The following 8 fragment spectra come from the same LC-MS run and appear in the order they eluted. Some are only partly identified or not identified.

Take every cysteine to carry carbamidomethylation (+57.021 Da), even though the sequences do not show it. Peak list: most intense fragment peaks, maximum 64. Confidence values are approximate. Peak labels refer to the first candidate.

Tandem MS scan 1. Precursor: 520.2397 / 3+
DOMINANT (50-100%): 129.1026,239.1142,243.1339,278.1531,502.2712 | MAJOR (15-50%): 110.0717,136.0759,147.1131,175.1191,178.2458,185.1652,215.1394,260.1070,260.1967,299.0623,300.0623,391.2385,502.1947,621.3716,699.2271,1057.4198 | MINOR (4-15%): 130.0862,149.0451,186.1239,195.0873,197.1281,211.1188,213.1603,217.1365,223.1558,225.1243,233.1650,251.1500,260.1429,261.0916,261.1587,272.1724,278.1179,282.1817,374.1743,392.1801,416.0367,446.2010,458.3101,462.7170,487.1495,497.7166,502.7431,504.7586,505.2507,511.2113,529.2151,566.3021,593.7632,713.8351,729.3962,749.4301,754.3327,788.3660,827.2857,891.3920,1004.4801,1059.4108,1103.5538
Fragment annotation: 136.0759 = immonium Y, 175.1191 = y1, 251.1500 = b5(2+), 260.1070 = b3, 529.2151 = y9(2+), 713.8351 = y13(2+), 1057.4198 = y9
Plausible peptides:
* MGAIKPGGSTCYCR picked at isotope +1 (toss-up)
Precursor neutral mass: 1557.697 Da (M+1 peak)

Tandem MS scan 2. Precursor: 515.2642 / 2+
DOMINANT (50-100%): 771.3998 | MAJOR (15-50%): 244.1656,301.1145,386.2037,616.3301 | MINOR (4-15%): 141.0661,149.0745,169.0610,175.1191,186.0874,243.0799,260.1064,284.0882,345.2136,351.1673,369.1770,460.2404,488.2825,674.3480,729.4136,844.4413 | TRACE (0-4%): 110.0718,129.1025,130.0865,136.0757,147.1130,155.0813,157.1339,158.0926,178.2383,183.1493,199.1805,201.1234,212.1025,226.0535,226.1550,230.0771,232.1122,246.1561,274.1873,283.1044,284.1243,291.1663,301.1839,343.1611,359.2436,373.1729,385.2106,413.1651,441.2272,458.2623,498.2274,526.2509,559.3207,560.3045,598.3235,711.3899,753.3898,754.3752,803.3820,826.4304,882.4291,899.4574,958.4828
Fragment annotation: 129.1025 = y1-H2O, 130.0865 = y1-NH3, 147.1130 = y1, 158.0926 = a2, 169.0610 = b2-NH3, 186.0874 = b2, 226.1550 = y2-H2O, 244.1656 = y2, 283.1044 = b3-H2O, 284.0882 = b3-NH3, 301.1145 = b3, 343.1611 = internal NDL, 345.2136 = y3, 373.1729 = internal GVDT, 385.2106 = internal DLGV, 460.2404 = y4, 598.3235 = y6-H2O, 616.3301 = y6, 729.4136 = y7, 826.4304 = y8-H2O, 844.4413 = y8, 958.4828 = y9
Plausible peptides:
* ANDLGVDTPK (near certain)
Modified residues: none
Calculated mass: 1028.5138 Da
Backbone bonds with an ion: 8 of 9
Precursor neutral mass: 1028.514 Da
Termini: one end was not made by the enzyme
Stretches of unproven order: G5-V6

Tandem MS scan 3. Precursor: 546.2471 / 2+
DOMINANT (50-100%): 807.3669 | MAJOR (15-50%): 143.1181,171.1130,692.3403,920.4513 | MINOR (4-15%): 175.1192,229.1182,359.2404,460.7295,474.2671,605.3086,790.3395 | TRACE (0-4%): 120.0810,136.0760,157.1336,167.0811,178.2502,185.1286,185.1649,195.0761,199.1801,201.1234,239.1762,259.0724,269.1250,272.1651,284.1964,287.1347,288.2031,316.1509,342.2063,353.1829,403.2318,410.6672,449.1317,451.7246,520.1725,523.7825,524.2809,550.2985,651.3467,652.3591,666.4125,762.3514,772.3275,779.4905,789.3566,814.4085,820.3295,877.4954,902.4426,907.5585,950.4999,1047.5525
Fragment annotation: 120.0810 = immonium F, 136.0760 = immonium Y, 175.1192 = y1, 259.0724 = b2-H2O, 403.2318 = y3, 550.2985 = y4, 651.3467 = y5, 814.4085 = y6
Plausible peptides:
* EM[+15.9949]YTFIDR picked at isotope +1 (likely)
Precursor neutral mass: 1090.480 Da (M+1 peak)

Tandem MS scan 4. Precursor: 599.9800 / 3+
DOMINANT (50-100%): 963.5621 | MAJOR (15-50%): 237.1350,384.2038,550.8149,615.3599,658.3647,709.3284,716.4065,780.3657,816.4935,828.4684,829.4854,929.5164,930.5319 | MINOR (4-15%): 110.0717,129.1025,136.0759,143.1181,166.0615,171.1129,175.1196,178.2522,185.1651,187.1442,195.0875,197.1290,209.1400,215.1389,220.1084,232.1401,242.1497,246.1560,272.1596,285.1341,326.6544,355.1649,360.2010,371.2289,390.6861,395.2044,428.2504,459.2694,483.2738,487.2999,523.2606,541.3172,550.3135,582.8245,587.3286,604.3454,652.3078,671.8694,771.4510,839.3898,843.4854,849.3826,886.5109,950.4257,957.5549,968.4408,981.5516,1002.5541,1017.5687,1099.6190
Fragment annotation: 110.0717 = immonium H, 175.1196 = y1, 195.0875 = b2, 246.1560 = y2, 326.6544 = b6(2+), 355.1649 = b7(2+), 390.6861 = b8(2+), 395.2044 = b4, 487.2999 = y4, 523.2606 = b5, 615.3599 = y5, 652.3078 = b6, 709.3284 = b7, 716.4065 = y6, 780.3657 = b8, 829.4854 = y7, 849.3826 = b9-H2O, 930.5319 = y8, 950.4257 = b10-H2O, 968.4408 = b10, 1017.5687 = y9
Plausible peptides:
* HGSIQEGASTLTQQLAR picked at isotope +1 (near certain)
Modified residues: none
Calculated mass: 1795.9177 Da
Backbone bonds with an ion: 13 of 16
Precursor neutral mass: 1796.918 Da (M+1 peak)
Stretches of unproven order: H1-G2, S3-I4, Q14-L15

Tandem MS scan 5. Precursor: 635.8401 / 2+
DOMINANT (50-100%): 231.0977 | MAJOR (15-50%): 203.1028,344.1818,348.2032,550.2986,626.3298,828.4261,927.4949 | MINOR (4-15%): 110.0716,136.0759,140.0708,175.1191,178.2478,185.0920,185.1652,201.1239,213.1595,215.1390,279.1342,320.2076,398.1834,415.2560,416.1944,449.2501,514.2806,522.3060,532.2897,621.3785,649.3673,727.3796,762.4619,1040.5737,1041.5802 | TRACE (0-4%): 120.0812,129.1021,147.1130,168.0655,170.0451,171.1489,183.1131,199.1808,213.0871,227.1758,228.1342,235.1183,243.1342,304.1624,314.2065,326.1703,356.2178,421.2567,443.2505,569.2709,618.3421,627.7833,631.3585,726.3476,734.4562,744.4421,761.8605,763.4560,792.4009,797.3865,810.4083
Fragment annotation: 110.0716 = immonium H, 136.0759 = immonium Y, 183.1131 = internal VT-H2O, 185.1652 = internal LV-CO, 201.1239 = internal VT, 203.1028 = a2, 213.0871 = b2-H2O, 213.1595 = internal LV, 215.1390 = internal EL-CO, 231.0977 = b2, 235.1183 = internal HP, 243.1342 = internal EL, 279.1342 = y2, 314.2065 = internal LVT, 326.1703 = b3-H2O, 344.1818 = b3, 348.2032 = internal PLH, 398.1834 = y3-H2O, 415.2560 = a4, 416.1944 = y3, 443.2505 = b4, 449.2501 = internal TPLH, 626.3298 = y5, 727.3796 = y6, 810.4083 = y7-H2O, 828.4261 = y7, 927.4949 = y8, 1040.5737 = y9, 1041.5802 = y9+i
Plausible peptides:
* TELVTTPLHPY (near certain)
Modified residues: none
Calculated mass: 1269.6605 Da
Backbone bonds with an ion: 7 of 10
Precursor neutral mass: 1269.666 Da
Termini: one end was not made by the enzyme
Stretches of unproven order: T1-E2, P7-L8, P10-Y11

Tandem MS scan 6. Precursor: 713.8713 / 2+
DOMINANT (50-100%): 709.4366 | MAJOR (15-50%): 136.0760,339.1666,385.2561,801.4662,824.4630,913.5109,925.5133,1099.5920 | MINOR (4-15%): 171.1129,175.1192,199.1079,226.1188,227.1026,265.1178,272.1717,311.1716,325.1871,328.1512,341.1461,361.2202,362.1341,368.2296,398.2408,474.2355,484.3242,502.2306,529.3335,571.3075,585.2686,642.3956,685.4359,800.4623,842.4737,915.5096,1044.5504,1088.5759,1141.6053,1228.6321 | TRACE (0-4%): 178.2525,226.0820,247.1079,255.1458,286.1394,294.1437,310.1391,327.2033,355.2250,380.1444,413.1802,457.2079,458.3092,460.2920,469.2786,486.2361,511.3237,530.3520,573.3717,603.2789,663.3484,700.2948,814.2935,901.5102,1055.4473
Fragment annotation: 171.1129 = a2, 175.1192 = y1, 199.1079 = b2, 255.1458 = y2-NH3, 272.1717 = y2, 310.1391 = b3-H2O, 328.1512 = b3, 413.1802 = internal PEW, 585.2686 = b5, 642.3956 = y6, 663.3484 = y12(2+), 824.4630 = y8-H2O, 842.4737 = y8, 913.5109 = y9, 1099.5920 = y10, 1228.6321 = y11
Plausible peptides:
* TPEWAEAITGVPR (near certain)
Modified residues: none
Calculated mass: 1425.7252 Da
Backbone bonds with an ion: 8 of 12
Precursor neutral mass: 1425.728 Da
Stretches of unproven order: E6-A7, I8-V11

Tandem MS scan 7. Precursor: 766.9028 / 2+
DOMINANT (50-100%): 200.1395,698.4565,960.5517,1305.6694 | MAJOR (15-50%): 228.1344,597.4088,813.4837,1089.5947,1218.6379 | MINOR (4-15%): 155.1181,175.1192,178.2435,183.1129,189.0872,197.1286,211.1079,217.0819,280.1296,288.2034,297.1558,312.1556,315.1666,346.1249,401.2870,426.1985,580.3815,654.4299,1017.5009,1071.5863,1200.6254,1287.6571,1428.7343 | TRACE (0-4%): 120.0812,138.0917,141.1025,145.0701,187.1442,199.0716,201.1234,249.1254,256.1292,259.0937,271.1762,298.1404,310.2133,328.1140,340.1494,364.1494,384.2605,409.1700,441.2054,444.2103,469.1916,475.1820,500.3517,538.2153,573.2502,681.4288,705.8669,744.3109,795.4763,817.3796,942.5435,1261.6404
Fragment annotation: 120.0812 = immonium F, 175.1192 = y1, 183.1129 = internal LS-H2O, 189.0872 = internal SE-CO, 197.1286 = internal PV, 199.0716 = internal SE-H2O, 200.1395 = a2, 201.1234 = internal LS, 211.1079 = b2-NH3, 217.0819 = internal SE, 228.1344 = b2, 259.0937 = internal EE, 271.1762 = y2-NH3, 288.2034 = y2, 297.1558 = b3-H2O, 298.1404 = b3-NH3, 310.2133 = internal PVI, 315.1666 = b3, 328.1140 = internal SEE-H2O, 346.1249 = internal SEE, 364.1494 = internal FDT, 384.2605 = y3-NH3, 401.2870 = y3, 426.1985 = b4-H2O, 444.2103 = b4, 500.3517 = y4, 573.2502 = b5, 580.3815 = y5-NH3, 597.4088 = y5, 681.4288 = y6-NH3, 698.4565 = y6, 795.4763 = y7-H2O, 813.4837 = y7, 942.5435 = y8-H2O, 960.5517 = y8, 1071.5863 = y9-H2O, 1089.5947 = y9, 1200.6254 = y10-H2O, 1218.6379 = y10, 1287.6571 = y11-H2O, 1305.6694 = y11
Plausible peptides:
* NLSEEFDTPVILR (near certain)
Modified residues: none
Calculated mass: 1531.7882 Da
Backbone bonds with an ion: 11 of 12
Precursor neutral mass: 1531.791 Da
Termini: one end was not made by the enzyme
Stretches of unproven order: N1-L2

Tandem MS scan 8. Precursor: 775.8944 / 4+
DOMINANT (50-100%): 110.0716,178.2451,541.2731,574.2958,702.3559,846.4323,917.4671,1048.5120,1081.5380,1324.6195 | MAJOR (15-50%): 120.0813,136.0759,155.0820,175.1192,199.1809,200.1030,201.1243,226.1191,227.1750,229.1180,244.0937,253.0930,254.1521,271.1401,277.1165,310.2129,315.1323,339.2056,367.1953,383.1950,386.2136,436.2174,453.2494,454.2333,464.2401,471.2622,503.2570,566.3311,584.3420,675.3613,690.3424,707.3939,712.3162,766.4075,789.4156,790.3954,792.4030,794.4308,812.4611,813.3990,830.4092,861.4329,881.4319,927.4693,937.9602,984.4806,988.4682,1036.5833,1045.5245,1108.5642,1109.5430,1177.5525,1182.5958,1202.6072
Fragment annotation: 110.0716 = immonium H, 155.0820 = internal PG, 175.1192 = y1, 199.1809 = internal LL-CO, 200.1030 = b2, 201.1243 = internal LS, 226.1191 = internal PQ, 227.1750 = internal LL, 229.1180 = internal LD, 244.0937 = internal QD, 271.1401 = b3, 315.1323 = internal DAGA, 367.1953 = b4-NH3, 453.2494 = b5-H2O, 454.2333 = b5-NH3, 464.2401 = y8(2+), 471.2622 = b5, 503.2570 = y4, 541.2731 = y10(2+), 566.3311 = b6-H2O, 574.2958 = y5, 584.3420 = b6, 702.3559 = y6, 794.4308 = b8-H2O, 812.4611 = b8, 813.3990 = y7-NH3, 830.4092 = y7, 881.4319 = y16(2+), 927.4693 = y8, 937.9602 = y17(2+), 984.4806 = y9, 1081.5380 = y10, 1108.5642 = b12-H2O, 1109.5430 = b12-NH3, 1182.5958 = y11
Plausible peptides:
* QAALSLLDAGADVIAQHQDTPGPQQAAQER picked at isotope +1 (near certain)
Modified residues: none
Calculated mass: 3098.5381 Da
Backbone bonds with an ion: 16 of 29
Precursor neutral mass: 3099.548 Da (M+1 peak)
Stretches of unproven order: Q1-A2, L4-S5, L7-D8, A9-V13, A15-D19, A27-E29

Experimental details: This sample is of Moorella thermoacetica ATCC 39073 origin. Recorded for this sample: strain: ATCC 39073. Digestion of the proteins employed trypsin. MS2 spectra: HCD, acquired on Orbitrap Fusion Lumos.